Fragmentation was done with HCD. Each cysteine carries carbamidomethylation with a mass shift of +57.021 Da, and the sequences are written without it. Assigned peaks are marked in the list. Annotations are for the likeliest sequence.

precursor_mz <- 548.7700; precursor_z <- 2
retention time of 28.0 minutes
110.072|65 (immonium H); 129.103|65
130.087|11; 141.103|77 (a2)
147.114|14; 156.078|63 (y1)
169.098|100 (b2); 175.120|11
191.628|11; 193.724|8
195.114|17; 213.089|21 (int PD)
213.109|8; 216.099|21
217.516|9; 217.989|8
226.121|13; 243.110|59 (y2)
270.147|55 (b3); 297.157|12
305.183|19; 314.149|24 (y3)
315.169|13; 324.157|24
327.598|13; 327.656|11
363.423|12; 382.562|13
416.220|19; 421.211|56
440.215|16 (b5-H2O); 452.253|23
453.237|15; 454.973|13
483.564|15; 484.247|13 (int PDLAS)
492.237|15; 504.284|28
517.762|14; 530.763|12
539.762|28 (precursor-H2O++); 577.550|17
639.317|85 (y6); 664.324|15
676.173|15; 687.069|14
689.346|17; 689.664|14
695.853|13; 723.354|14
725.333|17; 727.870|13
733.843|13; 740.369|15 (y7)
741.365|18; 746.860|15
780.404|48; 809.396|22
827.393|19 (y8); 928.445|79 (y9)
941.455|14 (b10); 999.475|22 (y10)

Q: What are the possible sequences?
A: PATSTPDLASH
Assignment confidence: very high, 99%

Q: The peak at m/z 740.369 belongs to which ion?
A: What appears at m/z 740.369 is y7, namely the last 7 residues (TPDLASH), charge 1+.

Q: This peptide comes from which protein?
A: Tyrosine-protein phosphatase non-receptor type 14 (PTPN14, Q15678), residues 575 to 585.

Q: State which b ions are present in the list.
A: b2, b3 and b10.